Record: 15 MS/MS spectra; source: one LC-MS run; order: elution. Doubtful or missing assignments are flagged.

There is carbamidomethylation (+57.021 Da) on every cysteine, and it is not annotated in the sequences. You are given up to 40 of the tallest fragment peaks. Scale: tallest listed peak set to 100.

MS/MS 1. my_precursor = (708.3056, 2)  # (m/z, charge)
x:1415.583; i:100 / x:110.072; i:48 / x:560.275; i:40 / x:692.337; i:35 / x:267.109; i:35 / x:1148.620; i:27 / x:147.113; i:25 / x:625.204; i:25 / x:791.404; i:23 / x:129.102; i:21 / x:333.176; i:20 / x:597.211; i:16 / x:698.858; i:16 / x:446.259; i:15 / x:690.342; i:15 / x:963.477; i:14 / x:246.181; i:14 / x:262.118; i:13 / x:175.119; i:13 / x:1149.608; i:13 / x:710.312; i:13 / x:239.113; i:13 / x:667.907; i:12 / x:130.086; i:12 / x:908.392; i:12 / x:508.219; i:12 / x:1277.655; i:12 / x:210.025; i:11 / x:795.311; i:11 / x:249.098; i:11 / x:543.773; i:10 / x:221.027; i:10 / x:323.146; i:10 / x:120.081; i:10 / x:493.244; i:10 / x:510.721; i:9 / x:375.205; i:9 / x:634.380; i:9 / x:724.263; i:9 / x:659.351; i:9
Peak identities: none
Possible identities: unidentified

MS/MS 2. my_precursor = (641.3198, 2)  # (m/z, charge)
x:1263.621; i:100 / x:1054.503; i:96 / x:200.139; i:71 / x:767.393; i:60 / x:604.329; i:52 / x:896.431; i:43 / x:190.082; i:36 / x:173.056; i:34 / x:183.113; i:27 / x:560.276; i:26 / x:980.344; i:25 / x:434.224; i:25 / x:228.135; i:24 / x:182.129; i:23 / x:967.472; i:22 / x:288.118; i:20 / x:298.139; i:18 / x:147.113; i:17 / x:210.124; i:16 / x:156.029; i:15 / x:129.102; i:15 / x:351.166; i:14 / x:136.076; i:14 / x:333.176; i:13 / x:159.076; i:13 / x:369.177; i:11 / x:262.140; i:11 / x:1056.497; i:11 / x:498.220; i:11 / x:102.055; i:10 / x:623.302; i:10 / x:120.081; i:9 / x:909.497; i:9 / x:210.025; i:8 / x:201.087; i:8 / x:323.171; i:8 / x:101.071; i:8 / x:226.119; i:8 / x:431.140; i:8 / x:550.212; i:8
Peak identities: 1054.503 y10, 200.139 a2, 767.393 y7, 604.329 y6, 896.431 y8, 434.224 y4, 228.135 b2, 967.472 y9, 288.118 SAE internal, 298.139 b3-NH3, 147.113 y1, 210.124 b2-H2O, 129.102 y1-H2O, 136.076 Y immonium, 333.176 y3, 159.076 SA internal, 369.177 b4-NH3, 262.140 y2, 498.220 b5-NH3, 102.055 E immonium, 201.087 AE internal, 101.071 a1
Possible identities: {"QVSAEYGLTADK": "high"}

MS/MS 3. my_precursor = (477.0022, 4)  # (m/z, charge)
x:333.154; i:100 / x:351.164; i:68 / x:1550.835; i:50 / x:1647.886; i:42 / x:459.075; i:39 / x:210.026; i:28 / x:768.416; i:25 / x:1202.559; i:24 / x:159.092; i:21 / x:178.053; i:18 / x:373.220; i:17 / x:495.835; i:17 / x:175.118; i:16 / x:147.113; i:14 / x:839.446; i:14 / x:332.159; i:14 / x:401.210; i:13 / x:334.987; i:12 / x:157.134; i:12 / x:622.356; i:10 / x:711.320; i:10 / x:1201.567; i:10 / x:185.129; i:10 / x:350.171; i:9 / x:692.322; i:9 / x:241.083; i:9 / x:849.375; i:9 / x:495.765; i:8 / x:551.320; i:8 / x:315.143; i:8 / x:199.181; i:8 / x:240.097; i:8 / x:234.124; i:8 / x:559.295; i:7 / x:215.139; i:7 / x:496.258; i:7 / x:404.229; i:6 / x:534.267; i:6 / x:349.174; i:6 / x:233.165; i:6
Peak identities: 1550.835 y14, 1647.886 y15, 159.092 W immonium, 373.220 y3, 175.118 y1, 241.083 b2-NH3, 240.097 b2-H2O, 559.295 y4
Possible identities: {"EQPGGAAHRPVFVWPTR": "medium"}

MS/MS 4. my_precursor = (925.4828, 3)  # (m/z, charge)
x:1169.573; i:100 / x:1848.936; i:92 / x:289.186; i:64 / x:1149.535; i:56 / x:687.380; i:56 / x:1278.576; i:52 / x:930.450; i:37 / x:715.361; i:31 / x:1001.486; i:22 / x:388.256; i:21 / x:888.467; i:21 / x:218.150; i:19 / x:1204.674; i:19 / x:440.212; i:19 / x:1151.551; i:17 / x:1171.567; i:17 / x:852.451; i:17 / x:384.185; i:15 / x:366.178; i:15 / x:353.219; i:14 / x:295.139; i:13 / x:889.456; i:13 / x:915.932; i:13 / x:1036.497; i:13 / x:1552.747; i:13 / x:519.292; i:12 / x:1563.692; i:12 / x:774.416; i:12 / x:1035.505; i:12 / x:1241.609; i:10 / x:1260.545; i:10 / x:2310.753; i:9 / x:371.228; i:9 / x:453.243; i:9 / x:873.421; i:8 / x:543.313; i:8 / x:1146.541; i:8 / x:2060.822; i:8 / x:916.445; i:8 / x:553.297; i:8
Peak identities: 1169.573 y13, 930.450 y10, 715.361 y7, 1001.486 y11, 1204.674 b15-H2O, 440.212 PAAAE internal, 1151.551 y13-H2O, 384.185 PGSAA internal, 353.219 b4-H2O, 1552.747 y18, 371.228 b4, 453.243 PAGGAV internal, 873.421 y9
Possible identities: {"LASVPAGGAVAVSAAPGSAAPAAGSAPAAAEEK": "low"}

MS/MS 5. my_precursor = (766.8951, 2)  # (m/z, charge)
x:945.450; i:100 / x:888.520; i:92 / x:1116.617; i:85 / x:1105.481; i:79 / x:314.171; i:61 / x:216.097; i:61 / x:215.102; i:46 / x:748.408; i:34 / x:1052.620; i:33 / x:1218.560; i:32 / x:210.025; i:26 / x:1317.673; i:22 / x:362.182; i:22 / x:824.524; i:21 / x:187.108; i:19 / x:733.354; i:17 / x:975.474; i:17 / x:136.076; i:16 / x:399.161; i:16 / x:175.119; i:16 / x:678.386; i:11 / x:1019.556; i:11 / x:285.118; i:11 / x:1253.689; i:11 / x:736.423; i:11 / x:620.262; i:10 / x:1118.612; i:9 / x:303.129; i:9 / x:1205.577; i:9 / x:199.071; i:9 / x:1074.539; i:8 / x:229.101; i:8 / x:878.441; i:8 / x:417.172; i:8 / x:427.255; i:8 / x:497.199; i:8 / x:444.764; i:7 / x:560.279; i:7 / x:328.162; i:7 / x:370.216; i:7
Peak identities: 888.520 y8, 1116.617 y10, 216.097 b2, 1052.620 y10-CH4SO, 824.524 y8-CH4SO, 399.161 b4-H2O, 678.386 y6, 1019.556 y9, 285.118 b3-H2O, 1253.689 y12-CH4SO, 303.129 b3, 199.071 b2-NH3, 417.172 b4, 497.199 b5-NH3, 444.764 y8 2+
Possible identities: {"SQSNPMPIIM(+15.99)VTAK": "fairly high"}

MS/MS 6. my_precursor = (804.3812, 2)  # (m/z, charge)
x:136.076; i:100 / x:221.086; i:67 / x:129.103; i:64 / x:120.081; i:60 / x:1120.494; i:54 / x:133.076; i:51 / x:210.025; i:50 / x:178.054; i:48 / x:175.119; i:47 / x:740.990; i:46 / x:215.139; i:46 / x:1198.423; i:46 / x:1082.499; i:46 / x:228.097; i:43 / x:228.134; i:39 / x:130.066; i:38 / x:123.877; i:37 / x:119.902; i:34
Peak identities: none
Possible identities: unassigned

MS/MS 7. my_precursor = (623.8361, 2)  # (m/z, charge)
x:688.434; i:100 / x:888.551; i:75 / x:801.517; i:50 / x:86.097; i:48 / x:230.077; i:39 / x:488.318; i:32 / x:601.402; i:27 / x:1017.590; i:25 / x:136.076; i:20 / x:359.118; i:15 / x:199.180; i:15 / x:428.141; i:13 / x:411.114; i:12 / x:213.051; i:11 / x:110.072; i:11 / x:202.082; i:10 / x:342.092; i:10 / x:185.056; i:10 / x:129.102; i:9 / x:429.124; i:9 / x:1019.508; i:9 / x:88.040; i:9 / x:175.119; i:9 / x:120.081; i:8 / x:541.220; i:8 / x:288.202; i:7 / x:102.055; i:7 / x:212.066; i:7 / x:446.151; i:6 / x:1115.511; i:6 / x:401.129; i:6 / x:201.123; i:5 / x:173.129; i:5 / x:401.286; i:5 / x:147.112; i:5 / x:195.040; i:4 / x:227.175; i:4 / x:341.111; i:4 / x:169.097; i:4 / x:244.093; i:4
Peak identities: 688.434 y6, 888.551 y8, 801.517 y7, 86.097 L/I immonium, 230.077 b2, 488.318 y4, 601.402 y5, 1017.590 y9, 359.118 b3, 199.180 IL-CO internal, 428.141 b4-H2O, 213.051 b2-NH3, 202.082 a2, 342.092 b3-NH3, 429.124 b4-NH3, 88.040 a1, 175.119 y1, 541.220 b5-H2O, 288.202 y2, 102.055 E immonium, 212.066 b2-H2O, 446.151 b4, 201.123 SL internal, 173.129 SL-CO internal, 401.286 y3, 227.175 IL internal, 341.111 b3-H2O, 244.093 NE internal
Possible identities: {"DNESLSLSILR": "high"}

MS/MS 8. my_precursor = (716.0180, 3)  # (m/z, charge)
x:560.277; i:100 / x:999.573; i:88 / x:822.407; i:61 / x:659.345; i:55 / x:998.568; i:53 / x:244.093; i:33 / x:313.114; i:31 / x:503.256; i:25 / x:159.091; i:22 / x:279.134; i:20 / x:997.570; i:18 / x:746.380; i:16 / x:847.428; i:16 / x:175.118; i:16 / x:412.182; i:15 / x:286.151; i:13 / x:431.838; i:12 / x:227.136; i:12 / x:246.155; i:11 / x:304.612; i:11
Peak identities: none
Possible identities: no reliable match

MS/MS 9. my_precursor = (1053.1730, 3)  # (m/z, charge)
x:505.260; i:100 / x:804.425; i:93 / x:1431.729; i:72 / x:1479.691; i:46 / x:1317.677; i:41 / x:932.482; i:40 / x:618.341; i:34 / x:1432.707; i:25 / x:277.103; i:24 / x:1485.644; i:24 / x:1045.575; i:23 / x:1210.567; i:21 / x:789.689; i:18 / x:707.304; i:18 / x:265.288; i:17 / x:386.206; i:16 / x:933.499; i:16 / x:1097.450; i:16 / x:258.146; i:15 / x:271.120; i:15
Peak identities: 505.260 y4, 804.425 y6, 1431.729 y12, 1317.677 y11, 932.482 y7, 618.341 y5, 1485.644 b13, 1045.575 y8, 1210.567 b10, 386.206 y3-H2O, 1097.450 b9, 258.146 y2-NH3
Possible identities: {"TVMDQEQQHLSMGQINGSQLQWITEQK": "fairly high"}

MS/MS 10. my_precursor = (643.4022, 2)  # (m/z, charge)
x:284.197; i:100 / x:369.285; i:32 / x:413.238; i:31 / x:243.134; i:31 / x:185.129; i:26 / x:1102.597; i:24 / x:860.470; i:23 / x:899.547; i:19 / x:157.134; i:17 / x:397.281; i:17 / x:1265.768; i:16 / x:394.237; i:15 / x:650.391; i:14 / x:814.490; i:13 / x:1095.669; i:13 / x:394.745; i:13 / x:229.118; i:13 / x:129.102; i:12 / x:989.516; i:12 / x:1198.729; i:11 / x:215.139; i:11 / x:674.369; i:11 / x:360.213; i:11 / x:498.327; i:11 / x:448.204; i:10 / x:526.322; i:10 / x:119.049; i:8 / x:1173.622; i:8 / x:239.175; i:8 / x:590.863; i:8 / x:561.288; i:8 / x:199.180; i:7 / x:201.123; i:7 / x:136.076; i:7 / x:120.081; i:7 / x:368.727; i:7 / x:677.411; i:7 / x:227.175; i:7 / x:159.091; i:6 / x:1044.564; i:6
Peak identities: none
Possible identities: no peptide assigned

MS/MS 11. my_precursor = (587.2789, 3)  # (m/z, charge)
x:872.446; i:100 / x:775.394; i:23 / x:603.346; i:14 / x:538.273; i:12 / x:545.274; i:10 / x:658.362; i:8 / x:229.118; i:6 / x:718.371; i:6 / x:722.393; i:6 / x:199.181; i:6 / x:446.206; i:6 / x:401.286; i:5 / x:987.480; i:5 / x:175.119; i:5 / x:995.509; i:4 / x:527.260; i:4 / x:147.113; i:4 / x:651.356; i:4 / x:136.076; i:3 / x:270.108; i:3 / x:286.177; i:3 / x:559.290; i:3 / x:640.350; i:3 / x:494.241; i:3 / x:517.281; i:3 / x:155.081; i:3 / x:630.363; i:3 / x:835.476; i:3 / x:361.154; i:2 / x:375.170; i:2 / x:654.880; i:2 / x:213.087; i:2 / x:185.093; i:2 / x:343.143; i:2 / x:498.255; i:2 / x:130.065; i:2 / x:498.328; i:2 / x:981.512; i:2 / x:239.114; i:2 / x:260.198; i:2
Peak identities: 538.273 y4, 722.393 y6, 175.119 y1, 995.509 y8, 651.356 y5, 835.476 y7, 498.255 y8 2+
Possible identities: {"NTESWFCLALPHER": "fairly high"}

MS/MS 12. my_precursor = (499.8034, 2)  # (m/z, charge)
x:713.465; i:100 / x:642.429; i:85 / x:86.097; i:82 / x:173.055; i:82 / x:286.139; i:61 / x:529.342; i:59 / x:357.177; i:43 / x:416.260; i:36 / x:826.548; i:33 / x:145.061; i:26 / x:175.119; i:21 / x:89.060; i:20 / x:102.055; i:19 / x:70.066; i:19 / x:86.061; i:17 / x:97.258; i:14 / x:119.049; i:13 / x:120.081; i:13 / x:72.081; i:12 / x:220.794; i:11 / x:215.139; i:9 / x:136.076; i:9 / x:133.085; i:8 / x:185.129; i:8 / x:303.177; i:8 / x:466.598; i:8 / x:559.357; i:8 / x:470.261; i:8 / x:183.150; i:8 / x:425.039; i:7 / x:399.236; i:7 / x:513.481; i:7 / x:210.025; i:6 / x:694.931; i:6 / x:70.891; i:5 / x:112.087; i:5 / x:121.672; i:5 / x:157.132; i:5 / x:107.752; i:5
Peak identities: 713.465 y6, 642.429 y5, 86.097 L/I immonium, 173.055 b2, 286.139 b3, 529.342 y4, 357.177 b4, 416.260 y3, 826.548 y7, 145.061 a2, 175.119 y1, 185.129 LA internal, 470.261 b5, 399.236 y3-NH3, 112.087 R-NH3 immonium, 157.132 LA-CO internal
Possible identities: {"GDLALLQLR": "high"}

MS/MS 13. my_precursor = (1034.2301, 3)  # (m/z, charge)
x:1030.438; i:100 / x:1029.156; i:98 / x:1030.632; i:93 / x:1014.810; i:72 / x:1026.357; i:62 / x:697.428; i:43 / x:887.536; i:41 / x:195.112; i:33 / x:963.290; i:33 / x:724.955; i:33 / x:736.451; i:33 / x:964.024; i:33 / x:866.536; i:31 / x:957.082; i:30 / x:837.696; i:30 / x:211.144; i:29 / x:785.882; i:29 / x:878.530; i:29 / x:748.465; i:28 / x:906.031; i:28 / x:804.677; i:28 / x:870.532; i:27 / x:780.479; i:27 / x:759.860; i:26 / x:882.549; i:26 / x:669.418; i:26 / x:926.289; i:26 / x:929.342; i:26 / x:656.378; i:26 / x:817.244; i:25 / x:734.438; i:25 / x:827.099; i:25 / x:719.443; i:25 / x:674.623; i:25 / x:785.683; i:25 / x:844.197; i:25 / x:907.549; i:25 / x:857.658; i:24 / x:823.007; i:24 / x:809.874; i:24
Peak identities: none
Possible identities: no confident match

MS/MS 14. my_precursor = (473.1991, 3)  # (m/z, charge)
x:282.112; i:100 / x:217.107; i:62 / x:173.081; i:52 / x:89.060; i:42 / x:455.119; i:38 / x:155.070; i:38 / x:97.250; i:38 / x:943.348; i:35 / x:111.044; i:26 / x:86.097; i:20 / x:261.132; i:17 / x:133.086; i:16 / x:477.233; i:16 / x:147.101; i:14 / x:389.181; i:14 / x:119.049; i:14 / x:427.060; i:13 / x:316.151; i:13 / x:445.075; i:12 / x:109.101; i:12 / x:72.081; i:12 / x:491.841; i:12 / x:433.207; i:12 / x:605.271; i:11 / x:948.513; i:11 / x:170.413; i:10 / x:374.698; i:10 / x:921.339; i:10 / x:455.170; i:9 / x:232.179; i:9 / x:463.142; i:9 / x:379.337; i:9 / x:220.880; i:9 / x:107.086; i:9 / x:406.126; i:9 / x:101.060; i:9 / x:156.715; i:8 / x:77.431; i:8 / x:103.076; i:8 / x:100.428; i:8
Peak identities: none
Possible identities: no confident match

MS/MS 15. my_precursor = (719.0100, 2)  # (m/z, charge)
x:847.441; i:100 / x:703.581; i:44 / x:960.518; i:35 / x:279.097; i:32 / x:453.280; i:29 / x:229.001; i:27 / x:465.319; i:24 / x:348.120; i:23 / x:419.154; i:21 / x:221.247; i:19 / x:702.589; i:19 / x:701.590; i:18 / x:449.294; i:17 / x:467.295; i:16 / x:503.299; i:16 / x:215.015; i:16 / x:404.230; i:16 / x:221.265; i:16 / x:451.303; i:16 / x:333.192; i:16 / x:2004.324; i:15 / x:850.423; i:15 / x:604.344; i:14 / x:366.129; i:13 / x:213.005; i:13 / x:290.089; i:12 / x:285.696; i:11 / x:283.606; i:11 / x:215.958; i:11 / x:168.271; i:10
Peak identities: none
Possible identities: not identified

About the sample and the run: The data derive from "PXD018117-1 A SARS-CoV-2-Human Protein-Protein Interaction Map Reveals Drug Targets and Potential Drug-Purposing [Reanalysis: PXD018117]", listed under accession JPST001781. Affinity-purification mass spectrometry was used to map physical interactions between 26 SARS-CoV-2 proteins, used as baits, and human host proteins in cultured human cells, to find druggable host factors. Tagged SARS-CoV-2 proteins expressed in human cells, affinity purified with interacting host proteins, digested and analysed by LC-MS/MS on a Q Exactive Plus; results processed with MaxQuant. Protein cleavage by trypsin. The data come from Q Exactive Plus.